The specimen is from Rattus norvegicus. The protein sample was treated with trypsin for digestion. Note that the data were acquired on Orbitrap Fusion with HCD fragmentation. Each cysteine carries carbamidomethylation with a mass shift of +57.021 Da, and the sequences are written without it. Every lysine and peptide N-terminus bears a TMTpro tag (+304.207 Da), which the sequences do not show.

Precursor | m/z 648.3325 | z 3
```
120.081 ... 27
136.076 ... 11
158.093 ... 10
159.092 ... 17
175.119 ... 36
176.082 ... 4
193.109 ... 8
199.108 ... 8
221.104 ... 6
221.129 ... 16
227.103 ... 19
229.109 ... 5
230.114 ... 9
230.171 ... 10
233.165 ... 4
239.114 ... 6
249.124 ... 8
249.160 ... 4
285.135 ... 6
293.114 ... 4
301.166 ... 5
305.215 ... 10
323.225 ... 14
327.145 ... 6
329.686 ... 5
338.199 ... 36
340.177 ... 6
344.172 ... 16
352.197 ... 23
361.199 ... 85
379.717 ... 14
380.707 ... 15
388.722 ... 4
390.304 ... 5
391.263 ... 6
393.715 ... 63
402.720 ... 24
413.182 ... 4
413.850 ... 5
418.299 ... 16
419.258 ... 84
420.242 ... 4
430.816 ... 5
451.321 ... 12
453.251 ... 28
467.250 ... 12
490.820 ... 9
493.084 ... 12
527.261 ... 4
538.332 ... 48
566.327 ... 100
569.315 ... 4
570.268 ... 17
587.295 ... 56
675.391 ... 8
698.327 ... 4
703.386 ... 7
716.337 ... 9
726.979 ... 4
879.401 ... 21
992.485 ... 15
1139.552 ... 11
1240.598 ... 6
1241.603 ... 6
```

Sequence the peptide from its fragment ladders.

For the precursor at m/z 648.3325 in charge state 3+, the neutral mass is 1941.976 Da.

For the y series, read from the C-terminus and start from water plus a proton (19.018):
y1 175.119: +156.101 = R
y2 361.199: +186.080 = W
y4 587.295: +226.096 = tentatively E + P, order unknown
y5 716.337: +129.042 = E
y6 879.401: +163.064 = Y
y7 992.485: +113.084 = L/I
y8 1139.552: +147.067 = F
y9 1240.598: +101.046 = T
Last y -> MH+ (whole peptide): 702.38 = a stretch that the mass alone does not identify

Beginning at a proton (1.007), read the b ions from the N-terminus:
b1 419.258: +418.251 = N with the terminal +304.21
b2 566.327: +147.069 = F
b3 703.386: +137.059 = H

So far the sequence reads NFHTFLYE[gap 226.096]WR, with masses in place of the unread parts. L is written for L/I.

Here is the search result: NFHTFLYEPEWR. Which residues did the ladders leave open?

Gap 226.096 -> PE (226.095)
Peptide mass: 1941.970 Da (calculated).

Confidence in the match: 0.99
Peak identities: b2 at 566.327 | y2 at 361.199 | b1 at 419.258 | b4-H2O++ at 393.715 | y4 at 587.295 | a2 at 538.332 | y1 at 175.119 | imm. F at 120.081 | b4++ at 402.720 | b3++ at 352.197 | y6 at 879.401 | int. EP at 227.103 | imm. W at 159.092 | y4-NH3 at 570.268 | y2-NH3 at 344.172 | int. TF-CO at 221.129 | y7 at 992.485 | b5-H2O++ at 467.250 | imm. Y at 136.076 | y8 at 1139.552 | y1-NH3 at 158.093 | cleaved tag at 305.215 | y5 at 716.337 | int. EP-CO at 199.108 | int. TF at 249.124 | a3 at 675.391 | b3 at 703.386 | a1 at 391.263 | int. HT-H2O at 221.104 | y9 13C at 1241.603 | int. HT at 239.114 | int. FH at 285.135 | y9 at 1240.598 | int. PEW at 413.182 | int. YE at 293.114 | y5-H2O at 698.327